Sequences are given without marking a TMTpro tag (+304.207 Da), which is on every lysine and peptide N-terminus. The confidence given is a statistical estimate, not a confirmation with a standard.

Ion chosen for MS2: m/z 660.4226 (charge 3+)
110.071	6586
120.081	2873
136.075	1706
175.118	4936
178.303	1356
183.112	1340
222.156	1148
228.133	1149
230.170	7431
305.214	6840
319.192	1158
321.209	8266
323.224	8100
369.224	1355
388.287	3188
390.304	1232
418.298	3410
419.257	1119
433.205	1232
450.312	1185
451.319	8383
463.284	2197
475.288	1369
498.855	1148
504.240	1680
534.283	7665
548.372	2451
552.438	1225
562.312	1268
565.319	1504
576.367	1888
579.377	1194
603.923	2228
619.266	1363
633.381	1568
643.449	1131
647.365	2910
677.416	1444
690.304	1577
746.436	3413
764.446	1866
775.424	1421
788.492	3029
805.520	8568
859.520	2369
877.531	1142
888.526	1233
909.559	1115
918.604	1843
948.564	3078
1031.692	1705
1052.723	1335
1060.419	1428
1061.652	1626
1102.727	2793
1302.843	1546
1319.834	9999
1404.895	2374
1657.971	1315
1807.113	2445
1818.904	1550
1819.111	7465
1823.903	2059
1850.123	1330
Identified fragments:
y1 175.118
intact tag 305.214
b2 463.284
a3 548.372
b3 576.367
b4 677.416
b5-H2O 746.436
b5 764.446
y4-NH3 788.492
y4 805.520
b6-H2O 859.520
b6 877.531
y5 918.604
b7 948.564
y6 1031.692
b8 1061.652
y7 1102.727
y9 1302.843
Putative peptide: GTLTSLALLPTKR
Assignment confidence: high
Also possible: none
PTMs: only the fixed ones | Calculated monoisotopic mass: 1978.2436 Da | Precursor error: +1.2 ppm | Share of listed intensity explained: 30% | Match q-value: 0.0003 | Organism: Mus musculus | Residues whose order the peaks leave open: G1-T2, P10-K12

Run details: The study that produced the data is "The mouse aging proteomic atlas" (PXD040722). Origin (species): Mus musculus. Experimental condition: strain: C57BL/6J; genotype: wild type; mixed in run: ages 6, 15, 24 and 30 months. Protein cleavage by trypsin. Note that the instrument was Orbitrap Fusion Lumos.